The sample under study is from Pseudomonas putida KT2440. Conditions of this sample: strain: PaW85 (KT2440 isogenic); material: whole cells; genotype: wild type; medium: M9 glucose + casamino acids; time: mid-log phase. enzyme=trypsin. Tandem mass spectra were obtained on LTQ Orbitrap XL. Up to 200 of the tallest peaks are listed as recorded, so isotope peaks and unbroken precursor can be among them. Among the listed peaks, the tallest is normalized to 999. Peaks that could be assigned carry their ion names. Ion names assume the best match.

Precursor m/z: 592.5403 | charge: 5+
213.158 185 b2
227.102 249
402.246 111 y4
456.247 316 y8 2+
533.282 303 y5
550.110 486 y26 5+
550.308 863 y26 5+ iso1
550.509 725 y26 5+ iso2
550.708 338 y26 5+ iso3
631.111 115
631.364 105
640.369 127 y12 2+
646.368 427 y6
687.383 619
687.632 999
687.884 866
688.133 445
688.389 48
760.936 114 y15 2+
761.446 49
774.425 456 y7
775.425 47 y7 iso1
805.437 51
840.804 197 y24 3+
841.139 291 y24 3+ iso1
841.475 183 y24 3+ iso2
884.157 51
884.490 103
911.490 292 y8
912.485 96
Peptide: LVPEGIEGRVPYKGALAAIIHQLMGGLR
Chance of being right: 90%
Elemental formula: C134H224N38O35S
Mass error: +0.5 ppm
Matched intensity: 59%
Backbone bonds with an ion: 9 of 27
Protein: Inosine-5'-monophosphate dehydrogenase (guaB, Q88P22)
Measured neutral mass: 2957.665 Da
Stretches of unproven order: L1-V2, P3-E4, G5-K13, G14-L16, A17-I20, G25-R28